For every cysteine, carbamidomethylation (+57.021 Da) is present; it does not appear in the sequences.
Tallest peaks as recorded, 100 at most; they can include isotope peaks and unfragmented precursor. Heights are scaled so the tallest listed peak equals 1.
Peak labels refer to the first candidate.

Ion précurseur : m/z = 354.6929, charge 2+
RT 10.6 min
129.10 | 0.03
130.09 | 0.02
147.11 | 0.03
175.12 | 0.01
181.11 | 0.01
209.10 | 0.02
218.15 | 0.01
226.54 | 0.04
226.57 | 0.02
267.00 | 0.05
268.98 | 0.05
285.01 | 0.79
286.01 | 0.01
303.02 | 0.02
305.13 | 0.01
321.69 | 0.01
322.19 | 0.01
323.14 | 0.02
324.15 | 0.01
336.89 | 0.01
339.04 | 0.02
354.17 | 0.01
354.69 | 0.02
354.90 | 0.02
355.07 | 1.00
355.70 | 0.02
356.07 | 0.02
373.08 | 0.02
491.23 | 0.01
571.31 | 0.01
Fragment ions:
- 147.11: y1 +K
- 218.15: y2 +A
- 209.10: b2 +HA
- 323.14: b3 +N
- 491.23: b5 +PA
- 129.10: y1-H2O
- 130.09: y1-NH3
- 305.13: b3-H2O
- 181.11: a2
- 354.69: parent²⁺
- 324.15: b3 iso1
Leading candidate: HANPAAK
Certainty: fairly confident, 90%
Formula: C30H49N11O9; Calculated monoisotopic mass: 707.3715 Da; Error: -0.3 ppm; Observed mass: 707.371 Da

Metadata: Sampled organism(s): Fomitopsis pinicola. Cleaved with trypsin. Analysis was carried out on Orbitrap Exploris 480.